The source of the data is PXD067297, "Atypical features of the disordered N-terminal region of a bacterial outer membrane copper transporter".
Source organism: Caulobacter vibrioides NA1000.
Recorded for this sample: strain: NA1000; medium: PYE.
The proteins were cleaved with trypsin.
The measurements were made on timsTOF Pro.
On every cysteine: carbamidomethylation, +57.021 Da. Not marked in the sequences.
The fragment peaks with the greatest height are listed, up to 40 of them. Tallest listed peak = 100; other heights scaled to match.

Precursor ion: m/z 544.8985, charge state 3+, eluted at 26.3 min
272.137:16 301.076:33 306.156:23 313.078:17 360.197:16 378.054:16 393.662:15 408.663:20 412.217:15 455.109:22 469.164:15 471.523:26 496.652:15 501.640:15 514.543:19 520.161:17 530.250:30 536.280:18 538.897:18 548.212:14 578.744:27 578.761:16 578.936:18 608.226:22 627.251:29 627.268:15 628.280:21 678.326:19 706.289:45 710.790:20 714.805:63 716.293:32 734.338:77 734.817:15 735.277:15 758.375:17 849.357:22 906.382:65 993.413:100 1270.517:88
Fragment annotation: y2 +MR = 306.156, y4 +SH = 530.250, y6 +GF = 734.338, y7 +D = 849.357, y8 +G = 906.382, y9 +S = 993.413, y10 2+ +Y = 578.744, y11 +N = 1270.517, y13 2+ +SA = 714.805, y11-NH3 2+ = 627.251, y13-NH3 2+ = 706.289, prec-H2O 3+ = 538.897
Possible sequences:
  GFSANYSGDGFSHMR, 0.99
Modifications: none
Molecular formula: C70H97N21O23S
Share of listed intensity explained: 53%
Backbone bonds with an ion: 9 of 14
Taxon: Caulobacter vibrioides
Observed mass: 1631.674 Da
Termini: one end was not made by the enzyme